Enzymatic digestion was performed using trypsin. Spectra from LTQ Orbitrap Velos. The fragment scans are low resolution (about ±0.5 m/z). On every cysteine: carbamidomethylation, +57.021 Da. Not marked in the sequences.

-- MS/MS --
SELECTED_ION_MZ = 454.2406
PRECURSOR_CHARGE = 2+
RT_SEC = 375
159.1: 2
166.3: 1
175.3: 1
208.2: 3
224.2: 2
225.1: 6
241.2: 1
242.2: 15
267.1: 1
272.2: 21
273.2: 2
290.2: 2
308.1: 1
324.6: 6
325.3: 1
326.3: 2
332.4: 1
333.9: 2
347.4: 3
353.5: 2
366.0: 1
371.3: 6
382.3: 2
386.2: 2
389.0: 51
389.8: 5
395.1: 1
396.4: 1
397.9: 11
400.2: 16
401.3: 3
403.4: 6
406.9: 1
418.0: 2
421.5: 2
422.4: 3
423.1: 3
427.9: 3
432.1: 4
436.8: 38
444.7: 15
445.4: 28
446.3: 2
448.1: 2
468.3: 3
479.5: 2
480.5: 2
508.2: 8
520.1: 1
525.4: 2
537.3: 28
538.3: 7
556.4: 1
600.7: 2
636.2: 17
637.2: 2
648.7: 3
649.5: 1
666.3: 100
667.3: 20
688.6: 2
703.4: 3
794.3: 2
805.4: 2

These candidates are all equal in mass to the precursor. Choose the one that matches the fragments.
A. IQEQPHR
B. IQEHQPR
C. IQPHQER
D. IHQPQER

Choice B (IQEHQPR).

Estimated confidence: probable, 90%
Identified fragments: y2 = 272.2 | y3 = 400.2 | y4 = 537.3 | y5 = 666.3 | y6²⁺ = 397.9 | b2 = 242.2 | b3 = 371.3 | b4 = 508.2 | b5 = 636.2 | y6-H2O²⁺ = 389.0 | b2-H2O = 224.2 | b2-NH3 = 225.1 | prec-H2O²⁺ = 445.4 | y3+i = 401.3 | y4+i = 538.3 | b5+i = 637.2 | y5+i = 667.3